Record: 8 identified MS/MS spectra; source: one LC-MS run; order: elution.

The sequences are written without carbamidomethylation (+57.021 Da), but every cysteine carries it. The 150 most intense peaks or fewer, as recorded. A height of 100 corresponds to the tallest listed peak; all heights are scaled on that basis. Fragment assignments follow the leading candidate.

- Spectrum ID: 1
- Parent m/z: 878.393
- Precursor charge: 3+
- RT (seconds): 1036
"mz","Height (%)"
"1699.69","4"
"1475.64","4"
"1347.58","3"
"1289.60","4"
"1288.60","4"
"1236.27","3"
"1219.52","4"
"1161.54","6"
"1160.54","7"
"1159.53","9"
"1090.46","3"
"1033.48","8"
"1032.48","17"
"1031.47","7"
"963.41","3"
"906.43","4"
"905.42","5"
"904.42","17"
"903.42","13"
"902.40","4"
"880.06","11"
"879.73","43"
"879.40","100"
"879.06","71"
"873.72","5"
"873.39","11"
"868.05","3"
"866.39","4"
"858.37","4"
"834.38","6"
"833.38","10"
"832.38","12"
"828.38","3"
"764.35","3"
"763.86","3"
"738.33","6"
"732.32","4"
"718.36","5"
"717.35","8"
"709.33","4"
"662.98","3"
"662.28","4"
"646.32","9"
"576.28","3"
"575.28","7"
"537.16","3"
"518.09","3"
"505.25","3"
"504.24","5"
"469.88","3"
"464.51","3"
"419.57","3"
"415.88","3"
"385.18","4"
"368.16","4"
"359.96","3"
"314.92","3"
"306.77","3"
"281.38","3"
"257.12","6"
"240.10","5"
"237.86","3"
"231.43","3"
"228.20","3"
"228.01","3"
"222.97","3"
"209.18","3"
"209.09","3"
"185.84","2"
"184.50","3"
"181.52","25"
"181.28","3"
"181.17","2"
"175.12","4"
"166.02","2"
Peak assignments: 175.12: y1 +R; 504.24: y4 +EAE; 575.28: y5 +A; 646.32: y6 +A; 717.35: y7 +A; 832.38: y8 +D; 903.42: y9 +A; 1031.47: y10 +Q; 1159.53: y11 +Q; 732.32: b7; 1090.46: b10 +TEQ; 385.18: internal QQQ; 505.25: y4 isotope; 576.28: y5 isotope; 718.36: y7 isotope; 833.38: y8 isotope; 834.38: y8 2nd isotope; 1160.54: y11 isotope; 1161.54: y11 2nd isotope
Proposed sequence: NKDTSDATEQQQQQQADAAAEAER [90%]

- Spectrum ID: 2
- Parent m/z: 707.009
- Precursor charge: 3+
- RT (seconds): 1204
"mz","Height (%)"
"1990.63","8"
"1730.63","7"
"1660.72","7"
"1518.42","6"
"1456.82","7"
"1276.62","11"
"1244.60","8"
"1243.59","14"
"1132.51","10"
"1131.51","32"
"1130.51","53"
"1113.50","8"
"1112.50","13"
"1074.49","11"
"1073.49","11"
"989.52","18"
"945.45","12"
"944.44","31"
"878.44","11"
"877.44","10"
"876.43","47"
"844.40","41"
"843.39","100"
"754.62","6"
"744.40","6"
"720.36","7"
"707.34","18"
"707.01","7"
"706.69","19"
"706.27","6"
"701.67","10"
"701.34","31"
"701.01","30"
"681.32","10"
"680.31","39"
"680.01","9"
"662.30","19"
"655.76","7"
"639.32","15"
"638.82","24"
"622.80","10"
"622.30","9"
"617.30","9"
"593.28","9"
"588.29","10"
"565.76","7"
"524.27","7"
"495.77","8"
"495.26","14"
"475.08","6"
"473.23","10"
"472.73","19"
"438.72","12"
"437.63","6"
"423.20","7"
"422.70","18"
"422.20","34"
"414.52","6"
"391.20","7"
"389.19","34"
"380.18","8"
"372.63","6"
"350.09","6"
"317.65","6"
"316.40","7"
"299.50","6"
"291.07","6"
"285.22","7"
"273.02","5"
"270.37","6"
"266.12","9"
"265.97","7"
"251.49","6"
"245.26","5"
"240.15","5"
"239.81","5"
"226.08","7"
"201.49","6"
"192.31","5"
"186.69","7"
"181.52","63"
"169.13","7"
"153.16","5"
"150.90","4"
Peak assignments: 617.30: y5; 843.39: y7 +PE; 422.20: y7 2+; 944.44: y8 +T; 472.73: y8 2+; 1073.49: y9 +E; 1130.51: y10 +G; 565.76: y10 2+; 1243.59: y11 +L; 622.30: y11 2+; 720.36: y13 2+ +PV; 266.12: b3 +GHA; 593.28: b8; 680.31: b9 +S; 389.19: b10 2+ +P; 876.43: b11 +V; 438.72: b11 2+; 989.52: b12 +L; 495.26: b12 2+; 588.29: b14 2+ +GE; 1276.62: b15 +T; 638.82: b15 2+; 1112.50: y10-H2O; 662.30: b9-H2O; 380.18: b10-H2O 2+; 701.01: precursor-H2O 3+; 707.01: precursor 3+; 422.70: y7 2+ isotope; 423.20: y7 2+ 2nd isotope; 473.23: y8 2+ isotope; 495.77: b12 2+ isotope; 622.80: y11 2+ isotope; 639.32: b15 2+ isotope; 681.32: b9 isotope; 701.34: precursor-H2O 3+ isotope; 701.67: precursor-H2O 3+ 2nd isotope; 707.34: precursor 3+ isotope; 844.40: y7 isotope; 877.44: b11 isotope; 878.44: b11 2nd isotope; 945.45: y8 isotope; 1074.49: y9 isotope; 1113.50: y10-H2O isotope; 1131.51: y10 isotope; 1132.51: y10 2nd isotope; 1244.60: y11 isotope
Proposed sequence: GHAAGAGASPVLGETPENQEAR [90%]

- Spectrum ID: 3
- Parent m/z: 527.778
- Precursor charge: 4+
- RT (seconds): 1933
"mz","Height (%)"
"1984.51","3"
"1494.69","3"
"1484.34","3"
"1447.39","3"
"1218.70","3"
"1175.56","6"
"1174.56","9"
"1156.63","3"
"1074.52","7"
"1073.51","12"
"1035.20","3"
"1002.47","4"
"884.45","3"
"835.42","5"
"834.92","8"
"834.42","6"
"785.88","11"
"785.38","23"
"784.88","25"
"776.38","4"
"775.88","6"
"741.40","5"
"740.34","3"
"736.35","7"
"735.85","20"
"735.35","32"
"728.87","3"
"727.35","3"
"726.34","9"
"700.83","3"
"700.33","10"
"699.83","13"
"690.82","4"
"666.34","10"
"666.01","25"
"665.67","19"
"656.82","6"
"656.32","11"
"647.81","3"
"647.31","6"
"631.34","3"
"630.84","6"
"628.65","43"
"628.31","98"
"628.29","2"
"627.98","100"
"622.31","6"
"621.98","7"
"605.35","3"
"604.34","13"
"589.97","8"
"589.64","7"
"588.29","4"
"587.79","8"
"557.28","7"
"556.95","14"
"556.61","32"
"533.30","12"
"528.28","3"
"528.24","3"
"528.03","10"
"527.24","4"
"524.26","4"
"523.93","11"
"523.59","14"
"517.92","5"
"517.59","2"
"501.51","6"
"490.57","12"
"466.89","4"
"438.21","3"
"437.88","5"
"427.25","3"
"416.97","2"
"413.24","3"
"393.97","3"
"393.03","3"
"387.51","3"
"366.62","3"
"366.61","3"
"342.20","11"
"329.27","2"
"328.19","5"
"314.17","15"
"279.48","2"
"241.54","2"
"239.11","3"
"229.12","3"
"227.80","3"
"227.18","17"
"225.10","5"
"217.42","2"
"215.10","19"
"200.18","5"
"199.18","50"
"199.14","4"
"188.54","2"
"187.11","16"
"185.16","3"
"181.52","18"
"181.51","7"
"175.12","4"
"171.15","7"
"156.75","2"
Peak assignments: 175.12: y1 +R; 533.30: y5; 604.34: y6 +A; 741.40: y7 +H; 1002.47: y9 +CT; 1073.51: y10 +A; 1174.56: y11 +T; 587.79: y11 2+; 656.32: y12 2+ +H; 437.88: y12 3+; 699.83: y13 2+ +S; 466.89: y13 3+; 735.35: y14 2+ +A; 490.57: y14 3+; 784.88: y15 2+ +V; 523.59: y15 3+; 834.42: y16 2+ +V; 556.61: y16 3+; 589.64: y17 3+ +V; 627.98: y18 3+ +D; 665.67: y19 3+ +L; 227.18: b2 +LL; 342.20: b3 +D; 647.31: y12-H2O 2+; 690.82: y13-H2O 2+; 726.34: y14-H2O 2+; 775.88: y15-H2O 2+; 199.18: a2; 171.15: internal VV-CO; 187.11: internal DV-CO; 199.14: internal VV; 215.10: internal DV; 225.10: internal SH; 229.12: internal LD; 239.11: internal HT; 314.17: internal DVV; 328.19: internal LDV; 413.24: internal DVVV; 427.25: internal LDVV; 200.18: a2 isotope; 438.21: y12 3+ isotope; 523.93: y15 3+ isotope; 524.26: y15 3+ 2nd isotope; 556.95: y16 3+ isotope; 557.28: y16 3+ 2nd isotope; 588.29: y11 2+ isotope; 589.97: y17 3+ isotope; 605.35: y6 isotope; 628.31: y18 3+ isotope; 628.65: y18 3+ 2nd isotope; 647.81: y12-H2O 2+ isotope; 656.82: y12 2+ isotope; 666.01: y19 3+ isotope; 666.34: y19 3+ 2nd isotope; 700.33: y13 2+ isotope; 700.83: y13 2+ 2nd isotope; 735.85: y14 2+ isotope; 736.35: y14 2+ 2nd isotope; 776.38: y15-H2O 2+ isotope; 785.38: y15 2+ isotope; 785.88: y15 2+ 2nd isotope; 834.92: y16 2+ isotope; 835.42: y16 2+ 2nd isotope; 1074.52: y10 isotope; 1175.56: y11 isotope
Proposed sequence: LLDVVVASHTACTHAGTLSR [99%]

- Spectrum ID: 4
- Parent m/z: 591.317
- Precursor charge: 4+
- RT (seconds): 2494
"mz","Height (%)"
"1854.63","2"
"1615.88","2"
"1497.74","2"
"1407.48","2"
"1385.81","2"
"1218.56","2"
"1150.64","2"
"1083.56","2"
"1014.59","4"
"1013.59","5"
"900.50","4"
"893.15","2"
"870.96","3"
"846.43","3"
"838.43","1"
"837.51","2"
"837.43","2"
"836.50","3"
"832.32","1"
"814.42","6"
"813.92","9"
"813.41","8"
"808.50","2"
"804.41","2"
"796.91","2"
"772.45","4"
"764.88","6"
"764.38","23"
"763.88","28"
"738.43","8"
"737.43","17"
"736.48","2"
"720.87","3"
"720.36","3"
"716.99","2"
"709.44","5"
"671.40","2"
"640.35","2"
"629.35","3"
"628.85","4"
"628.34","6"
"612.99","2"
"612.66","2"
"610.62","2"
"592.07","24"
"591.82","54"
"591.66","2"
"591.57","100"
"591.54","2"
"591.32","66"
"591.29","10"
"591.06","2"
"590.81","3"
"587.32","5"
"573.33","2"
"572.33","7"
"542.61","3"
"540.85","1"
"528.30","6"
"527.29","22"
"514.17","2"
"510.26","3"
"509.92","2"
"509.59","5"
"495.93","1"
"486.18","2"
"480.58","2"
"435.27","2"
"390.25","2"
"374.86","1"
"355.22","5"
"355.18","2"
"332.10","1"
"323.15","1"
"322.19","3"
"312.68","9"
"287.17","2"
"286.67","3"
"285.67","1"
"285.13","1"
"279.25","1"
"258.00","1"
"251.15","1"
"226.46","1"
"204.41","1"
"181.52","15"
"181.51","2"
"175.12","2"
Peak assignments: 175.12: y1 +R; 322.19: y2 +F; 435.27: y3 +L; 572.33: y4 +H; 286.67: y4 2+; 671.40: y5 +V; 772.45: y6 +T; 900.50: y7 +Q; 1013.59: y8 +L; 1150.64: y9 +H; 640.35: y10 2+ +E; 720.36: y11 2+ +C; 480.58: y11 3+; 763.88: y12 2+ +S; 509.59: y12 3+; 813.41: y13 2+ +V; 542.61: y13 3+; 612.66: y15 3+ +PL; 527.29: b5; 312.68: b6 2+ +P; 737.43: b7 +L; 836.50: b8 +V; 1083.56: b10 +SC; 846.43: b15 2+; 804.41: y13-H2O 2+; 837.43: b15-H2O 2+; 709.44: a7; 808.50: a8; 591.32: precursor 4+; 251.15: internal HL; 514.17: internal SCEH; 287.17: y4 2+ isotope; 509.92: y12 3+ isotope; 510.26: y12 3+ 2nd isotope; 528.30: b5 isotope; 573.33: y4 isotope; 591.57: precursor 4+ isotope; 591.82: precursor 4+ 2nd isotope; 592.07: precursor 4+ 3rd isotope; 612.99: y15 3+ isotope; 720.87: y11 2+ isotope; 738.43: b7 isotope; 764.38: y12 2+ isotope; 764.88: y12 2+ 2nd isotope; 813.92: y13 2+ isotope; 814.42: y13 2+ 2nd isotope; 837.51: b8 isotope; 1014.59: y8 isotope
Proposed sequence: VRDVGPLVSCEHLQTVHLFR [99%]

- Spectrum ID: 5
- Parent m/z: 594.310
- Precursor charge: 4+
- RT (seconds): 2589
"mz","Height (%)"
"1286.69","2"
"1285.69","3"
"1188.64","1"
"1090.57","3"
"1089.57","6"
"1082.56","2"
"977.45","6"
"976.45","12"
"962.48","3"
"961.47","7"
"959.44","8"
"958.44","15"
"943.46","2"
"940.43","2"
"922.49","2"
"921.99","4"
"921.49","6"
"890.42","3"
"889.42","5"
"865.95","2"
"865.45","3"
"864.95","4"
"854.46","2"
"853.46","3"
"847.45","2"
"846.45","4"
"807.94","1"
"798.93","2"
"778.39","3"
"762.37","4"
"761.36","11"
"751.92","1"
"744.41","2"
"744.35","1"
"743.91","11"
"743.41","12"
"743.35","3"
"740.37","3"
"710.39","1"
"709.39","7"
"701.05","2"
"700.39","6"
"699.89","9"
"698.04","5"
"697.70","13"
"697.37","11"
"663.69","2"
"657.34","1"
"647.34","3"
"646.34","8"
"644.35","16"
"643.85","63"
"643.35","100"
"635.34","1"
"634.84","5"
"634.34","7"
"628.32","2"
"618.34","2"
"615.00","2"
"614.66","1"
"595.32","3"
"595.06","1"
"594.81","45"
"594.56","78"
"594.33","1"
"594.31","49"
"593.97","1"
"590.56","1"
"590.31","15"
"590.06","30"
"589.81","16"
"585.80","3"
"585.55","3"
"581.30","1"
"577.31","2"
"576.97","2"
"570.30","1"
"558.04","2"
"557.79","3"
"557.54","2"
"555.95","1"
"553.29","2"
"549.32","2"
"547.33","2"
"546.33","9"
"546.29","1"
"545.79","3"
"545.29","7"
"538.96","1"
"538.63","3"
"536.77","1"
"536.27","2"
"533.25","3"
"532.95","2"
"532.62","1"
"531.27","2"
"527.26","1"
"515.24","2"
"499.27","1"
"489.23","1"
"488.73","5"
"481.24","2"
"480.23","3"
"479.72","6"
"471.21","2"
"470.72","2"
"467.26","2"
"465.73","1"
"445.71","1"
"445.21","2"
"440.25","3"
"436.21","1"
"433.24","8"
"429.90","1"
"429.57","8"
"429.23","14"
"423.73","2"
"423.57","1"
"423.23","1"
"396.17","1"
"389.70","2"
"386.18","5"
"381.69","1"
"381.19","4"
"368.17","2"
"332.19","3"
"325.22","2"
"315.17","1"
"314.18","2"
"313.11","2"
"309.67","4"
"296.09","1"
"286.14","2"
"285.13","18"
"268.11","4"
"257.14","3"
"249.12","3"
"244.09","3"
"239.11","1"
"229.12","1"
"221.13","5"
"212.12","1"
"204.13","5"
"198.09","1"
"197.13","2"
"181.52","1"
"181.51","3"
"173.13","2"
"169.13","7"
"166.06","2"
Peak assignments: 204.13: y2 +GK; 332.19: y3 +Q; 433.24: y4 +T; 546.33: y5 +L; 709.39: y6 +Y; 846.45: y7 +H; 423.73: y7 2+; 961.47: y8 +D; 481.24: y8 2+; 1089.57: y9 +K; 545.29: y9 2+; 1188.64: y10 +V; 1285.69: y11 +P; 643.35: y11 2+; 429.23: y11 3+; 699.89: y12 2+ +L; 743.41: y13 2+ +S; 538.63: y14 3+ +Q; 864.95: y15 2+ +D; 576.97: y15 3+; 921.49: y16 2+ +L; 614.66: y16 3+; 663.69: y17 3+ +F; 697.37: y18 3+ +T; 557.54: y19 4+ +H; 285.13: b2 +FH; 386.18: b3 +T; 533.25: b4 +F; 646.34: b5 +L; 761.36: b6 +D; 381.19: b6 2+; 889.42: b7 +Q; 445.21: b7 2+; 976.45: b8 +S; 488.73: b8 2+; 555.95: b14 3+; 314.18: y3-H2O; 315.17: y3-NH3; 943.46: y8-H2O; 634.34: y11-H2O 2+; 798.93: y14-NH3 2+; 368.17: b3-H2O; 515.24: b4-H2O; 628.32: b5-H2O; 743.35: b6-H2O; 436.21: b7-H2O 2+; 958.44: b8-H2O; 479.72: b8-H2O 2+; 536.27: b9-H2O 2+; 257.14: a2; 618.34: a5; 589.81: precursor-H2O 4+; 590.06: precursor-NH3 4+; 594.31: precursor 4+; 169.13: internal PV-CO; 197.13: internal PV; 221.13: internal TF-CO; 229.12: internal LD; 239.11: internal HT; 244.09: internal DQ; 249.12: internal TF; 325.22: internal PVK; 440.25: internal PVKD; 499.27: internal HTFL; 577.31: internal PVKDH; 740.37: internal PVKDHY; 286.14: b2 isotope; 381.69: b6 2+ isotope; 429.57: y11 3+ isotope; 429.90: y11 3+ 2nd isotope; 445.71: b7 2+ isotope; 480.23: b8-H2O 2+ isotope; 489.23: b8 2+ isotope; 536.77: b9-H2O 2+ isotope; 538.96: y14 3+ isotope; 545.79: y9 2+ isotope; 546.29: y9 2+ 2nd isotope; 547.33: y5 isotope; 557.79: y19 4+ isotope; 558.04: y19 4+ 2nd isotope; 590.31: precursor-NH3 4+ isotope; 590.56: precursor-NH3 4+ 2nd isotope; 594.56: precursor 4+ isotope; 594.81: precursor 4+ 2nd isotope; 595.06: precursor 4+ 3rd isotope; 615.00: y16 3+ isotope; 634.84: y11-H2O 2+ isotope; 635.34: y11-H2O 2+ 2nd isotope; 643.85: y11 2+ isotope; 644.35: y11 2+ 2nd isotope; 647.34: b5 isotope; 697.70: y18 3+ isotope; 698.04: y18 3+ 2nd isotope; 700.39: y12 2+ isotope; 710.39: y6 isotope; 743.91: y13 2+ isotope; 744.35: b6-H2O isotope; 744.41: y13 2+ 2nd isotope; 762.37: b6 isotope; 847.45: y7 isotope; 865.45: y15 2+ isotope; 865.95: y15 2+ 2nd isotope; 890.42: b7 isotope; 921.99: y16 2+ isotope; 922.49: y16 2+ 2nd isotope; 959.44: b8-H2O isotope; 962.48: y8 isotope; 977.45: b8 isotope; 1090.57: y9 isotope; 1286.69: y11 isotope
Proposed sequence: FHTFLDQSLPVKDHYLTQGK [99%]

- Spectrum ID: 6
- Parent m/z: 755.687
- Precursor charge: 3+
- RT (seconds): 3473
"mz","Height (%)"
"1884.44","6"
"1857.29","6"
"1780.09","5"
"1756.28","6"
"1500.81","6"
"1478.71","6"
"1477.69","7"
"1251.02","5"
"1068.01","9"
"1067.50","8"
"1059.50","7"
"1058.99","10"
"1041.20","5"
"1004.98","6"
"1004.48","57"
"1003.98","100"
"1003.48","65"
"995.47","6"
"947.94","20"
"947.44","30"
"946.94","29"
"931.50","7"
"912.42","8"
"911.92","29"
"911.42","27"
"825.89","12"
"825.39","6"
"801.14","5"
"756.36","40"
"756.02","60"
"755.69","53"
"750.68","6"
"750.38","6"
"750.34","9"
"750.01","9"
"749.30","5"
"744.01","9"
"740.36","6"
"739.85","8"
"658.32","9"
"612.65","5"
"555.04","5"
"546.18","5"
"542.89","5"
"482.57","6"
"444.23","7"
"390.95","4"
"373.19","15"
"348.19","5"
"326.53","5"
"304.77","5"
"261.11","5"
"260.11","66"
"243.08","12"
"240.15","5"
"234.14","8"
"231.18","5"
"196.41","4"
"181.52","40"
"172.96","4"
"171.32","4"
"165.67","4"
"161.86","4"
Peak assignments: 234.14: y2 +SK; 348.19: y3 +N; 658.32: y5 +YF; 1477.69: y12; 825.39: y14 2+ +TA; 911.42: y16 2+ +GD; 946.94: y17 2+ +A; 1003.48: y18 2+ +L; 1067.50: y19 2+ +Q; 260.11: b2 +MQ; 373.19: b3 +L; 444.23: b4 +A; 1058.99: y19-NH3 2+; 243.08: b2-NH3; 750.01: precursor-NH3 3+; 755.69: precursor 3+; 261.11: b2 isotope; 750.34: precursor-NH3 3+ isotope; 750.68: precursor-NH3 3+ 2nd isotope; 756.02: precursor 3+ isotope; 756.36: precursor 3+ 2nd isotope; 911.92: y16 2+ isotope; 912.42: y16 2+ 2nd isotope; 947.44: y17 2+ isotope; 947.94: y17 2+ 2nd isotope; 1003.98: y18 2+ isotope; 1004.48: y18 2+ 2nd isotope; 1004.98: y18 2+ 3rd isotope; 1059.50: y19-NH3 2+ isotope; 1068.01: y19 2+ isotope
Proposed sequence: MQLAGDTASLDKFNDYFNSK [90%]

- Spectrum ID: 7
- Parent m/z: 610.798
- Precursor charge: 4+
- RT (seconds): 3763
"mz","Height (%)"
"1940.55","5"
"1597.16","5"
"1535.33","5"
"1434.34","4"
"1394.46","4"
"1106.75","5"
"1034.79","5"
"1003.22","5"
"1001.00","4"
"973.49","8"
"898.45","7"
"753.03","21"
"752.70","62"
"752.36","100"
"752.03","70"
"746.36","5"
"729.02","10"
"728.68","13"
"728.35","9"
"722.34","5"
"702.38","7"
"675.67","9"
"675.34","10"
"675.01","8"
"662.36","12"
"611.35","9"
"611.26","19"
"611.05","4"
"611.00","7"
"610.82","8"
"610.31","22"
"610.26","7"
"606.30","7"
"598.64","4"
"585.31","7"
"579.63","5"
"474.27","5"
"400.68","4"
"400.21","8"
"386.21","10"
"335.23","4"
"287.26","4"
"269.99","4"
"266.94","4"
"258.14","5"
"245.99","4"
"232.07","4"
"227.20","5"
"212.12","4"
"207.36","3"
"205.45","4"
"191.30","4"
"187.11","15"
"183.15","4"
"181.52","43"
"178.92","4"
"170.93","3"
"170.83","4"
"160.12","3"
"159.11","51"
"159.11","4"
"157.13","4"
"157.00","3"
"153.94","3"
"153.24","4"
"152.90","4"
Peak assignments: 386.21: y3 +PNR; 662.36: y5 +YI; 400.21: y6 2+ +H; 973.49: y8 +SS; 675.01: y17 3+; 728.35: y18 3+ +C; 752.03: y19 3+ +A; 187.11: b2 +SV; 258.14: b3 +A; 159.11: a2; 606.30: precursor-H2O 4+; 232.07: internal AC; 160.12: a2 isotope; 675.34: y17 3+ isotope; 675.67: y17 3+ 2nd isotope; 728.68: y18 3+ isotope; 729.02: y18 3+ 2nd isotope; 752.36: y19 3+ isotope; 752.70: y19 3+ 2nd isotope; 753.03: y19 3+ 3rd isotope
Proposed sequence: SVACDLDKFGNFLSSHYIPNR [90%]

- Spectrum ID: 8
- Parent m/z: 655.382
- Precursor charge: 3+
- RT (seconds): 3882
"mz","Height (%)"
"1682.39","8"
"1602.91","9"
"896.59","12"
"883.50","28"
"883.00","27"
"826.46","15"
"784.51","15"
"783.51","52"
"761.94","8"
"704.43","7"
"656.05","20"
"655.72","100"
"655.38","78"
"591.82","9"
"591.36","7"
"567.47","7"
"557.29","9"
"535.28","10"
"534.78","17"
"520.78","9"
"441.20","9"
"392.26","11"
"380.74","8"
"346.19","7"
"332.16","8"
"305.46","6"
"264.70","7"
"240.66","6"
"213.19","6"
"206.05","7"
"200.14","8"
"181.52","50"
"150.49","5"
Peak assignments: 783.51: y7; 392.26: y7 2+; 896.59: y8 +L; 704.43: y12 2+; 761.94: y13 2+ +D; 826.46: y14 2+ +E; 883.00: y15 2+ +L; 200.14: b2 +AK; 557.29: b5 +LED; 534.78: b9 2+; 655.38: precursor 3+; 535.28: b9 2+ isotope; 655.72: precursor 3+ isotope; 656.05: precursor 3+ 2nd isotope; 784.51: y7 isotope; 883.50: y15 2+ isotope
Proposed sequence: AKLEDFQVHLPLITALR [90%]

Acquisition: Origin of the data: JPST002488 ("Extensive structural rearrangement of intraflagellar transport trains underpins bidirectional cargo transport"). This one is from Chlamydomonas reinhardtii. Proteins were subjected to digestion with trypsin. MS used: Orbitrap Eclipse.